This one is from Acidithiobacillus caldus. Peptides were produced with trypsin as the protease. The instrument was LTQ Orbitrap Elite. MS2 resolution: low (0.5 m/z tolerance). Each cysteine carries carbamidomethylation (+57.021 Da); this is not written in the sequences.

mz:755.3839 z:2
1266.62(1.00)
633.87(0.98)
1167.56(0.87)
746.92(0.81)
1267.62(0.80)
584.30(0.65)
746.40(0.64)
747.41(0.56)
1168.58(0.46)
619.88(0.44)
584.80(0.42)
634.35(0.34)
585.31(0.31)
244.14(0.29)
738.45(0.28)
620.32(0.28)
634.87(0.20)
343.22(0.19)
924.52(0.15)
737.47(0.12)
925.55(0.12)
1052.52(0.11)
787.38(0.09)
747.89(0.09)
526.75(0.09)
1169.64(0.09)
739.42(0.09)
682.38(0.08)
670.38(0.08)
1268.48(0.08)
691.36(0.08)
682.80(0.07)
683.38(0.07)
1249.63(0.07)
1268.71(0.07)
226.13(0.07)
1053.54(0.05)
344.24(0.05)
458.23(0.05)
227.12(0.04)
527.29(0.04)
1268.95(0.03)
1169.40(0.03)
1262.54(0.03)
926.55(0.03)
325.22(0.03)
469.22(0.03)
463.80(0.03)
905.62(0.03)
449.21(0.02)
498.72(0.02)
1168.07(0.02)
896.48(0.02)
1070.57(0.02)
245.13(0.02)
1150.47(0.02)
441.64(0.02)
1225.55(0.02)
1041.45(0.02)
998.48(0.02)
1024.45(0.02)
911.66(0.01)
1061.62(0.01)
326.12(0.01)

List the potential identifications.
  VATGNRGMHQDVPK, secure

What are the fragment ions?
y2-H2O = 226.13, y2 or a3 = 244.14, y3-H2O = 325.22, y3 = 343.22, y4 = 458.23, b10++ = 526.75, b11++ = 584.30, y11++ = 619.88, b12++ = 633.87, y12++ = 670.38, b13++ = 682.38, precursor-H2O++ = 746.40, b8 = 787.38, a9 = 896.48, b9 = 924.52, b10 = 1052.52, b10 isotope = 1053.54, b11-NH3 = 1150.47, b11 = 1167.56, b12-NH3 = 1249.63, b12 = 1266.62, b12 isotope = 1267.62

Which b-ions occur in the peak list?
b8, b9, b10, b11, b12 and b13.